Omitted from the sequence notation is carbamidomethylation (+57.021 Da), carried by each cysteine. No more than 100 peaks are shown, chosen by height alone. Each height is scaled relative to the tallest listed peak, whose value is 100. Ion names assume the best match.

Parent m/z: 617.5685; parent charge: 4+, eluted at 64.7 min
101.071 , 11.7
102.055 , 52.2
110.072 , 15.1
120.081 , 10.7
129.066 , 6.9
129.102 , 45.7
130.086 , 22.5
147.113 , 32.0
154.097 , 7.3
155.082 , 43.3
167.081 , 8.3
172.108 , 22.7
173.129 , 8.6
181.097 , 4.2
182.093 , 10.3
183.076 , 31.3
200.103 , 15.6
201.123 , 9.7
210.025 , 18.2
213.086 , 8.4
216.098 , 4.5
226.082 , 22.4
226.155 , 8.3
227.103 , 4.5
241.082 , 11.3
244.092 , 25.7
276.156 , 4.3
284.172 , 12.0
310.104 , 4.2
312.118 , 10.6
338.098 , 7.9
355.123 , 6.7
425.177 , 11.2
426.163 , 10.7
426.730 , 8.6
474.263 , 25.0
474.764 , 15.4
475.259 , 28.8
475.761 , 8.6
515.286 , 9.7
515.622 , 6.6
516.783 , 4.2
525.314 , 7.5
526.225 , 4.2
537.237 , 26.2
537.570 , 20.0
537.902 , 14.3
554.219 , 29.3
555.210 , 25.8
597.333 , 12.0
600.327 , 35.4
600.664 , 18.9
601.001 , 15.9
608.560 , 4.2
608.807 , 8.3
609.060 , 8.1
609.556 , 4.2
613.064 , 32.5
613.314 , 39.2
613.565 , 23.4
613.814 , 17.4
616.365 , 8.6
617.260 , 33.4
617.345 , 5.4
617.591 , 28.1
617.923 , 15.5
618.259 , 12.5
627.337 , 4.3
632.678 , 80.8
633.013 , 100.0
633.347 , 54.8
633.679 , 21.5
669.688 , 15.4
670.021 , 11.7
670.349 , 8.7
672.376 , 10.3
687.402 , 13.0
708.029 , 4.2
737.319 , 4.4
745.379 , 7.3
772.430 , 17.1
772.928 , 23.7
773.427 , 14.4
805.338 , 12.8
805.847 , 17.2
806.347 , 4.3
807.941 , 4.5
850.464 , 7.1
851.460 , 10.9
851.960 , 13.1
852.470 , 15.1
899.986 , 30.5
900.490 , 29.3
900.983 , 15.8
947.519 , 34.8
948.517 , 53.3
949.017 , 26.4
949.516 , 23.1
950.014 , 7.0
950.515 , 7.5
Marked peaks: 147.113: y1 +K, 276.156: y2 +E, 687.402: y6, 850.464: y7 +Y, 947.519: y8 +P, 474.263: y8^2, 772.430: y13^2, 515.286: y13^3, 807.941: y14^2 +A, 851.460: y15^2 +S, 899.986: y16^2 +P, 600.327: y16^3, 948.517: y17^2 +P, 632.678: y17^3, 200.103: b2 +QA, 129.102: y1-H2O, 130.086: y1-NH3, 182.093: b2-H2O, 183.076: b2-NH3, 312.118: b3-NH3, 425.177: b4-H2O, 426.163: b4-NH3, 554.219: b5-H2O, 101.071: a1, 172.108: a2, 613.064: parent-H2O^4, 613.314: parent-NH3^4, 216.098: int(EN-CO), 226.082: int(EN-H2O), 226.155: int(PK), 227.103: int(EP), 244.092: int(EN), 597.333: int(PKENK), 102.055: imm. E, 474.764: y8^2 iso1, 515.622: y13^3 iso1, 600.664: y16^3 iso1, 601.001: y16^3 iso2, 613.565: parent-NH3^4 iso1, 613.814: parent-NH3^4 iso2, 633.013: y17^3 iso1, 633.347: y17^3 iso2, 633.679: y17^3 iso3, 772.928: y13^2 iso1, 773.427: y13^2 iso2, 851.960: y15^2 iso1, 900.490: y16^2 iso1, 900.983: y16^2 iso2, 949.017: y17^2 iso1, 949.516: y17^2 iso2, 950.014: y17^2 iso3
Proposed sequence: QAENEPPSAPKENKPYALNLEK 0.99
Mass error: +2.4 ppm
Share of listed intensity explained: 67%
Bonds covered: 11 of 21
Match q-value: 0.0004
From protein: Secretogranin-2 (Scg2, Q03517)
Location: 122-143
Species: Mus musculus
Order not fixed by the main ion series: Q1-A2, E3-E5, P10-K14, A17-L20

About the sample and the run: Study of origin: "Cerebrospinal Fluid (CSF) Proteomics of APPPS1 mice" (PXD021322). This one is from Mus musculus. The sample: material: cerebrospinal fluid; time: adult. The digest was prepared with trypsin. Acquisition: HCD on Q Exactive.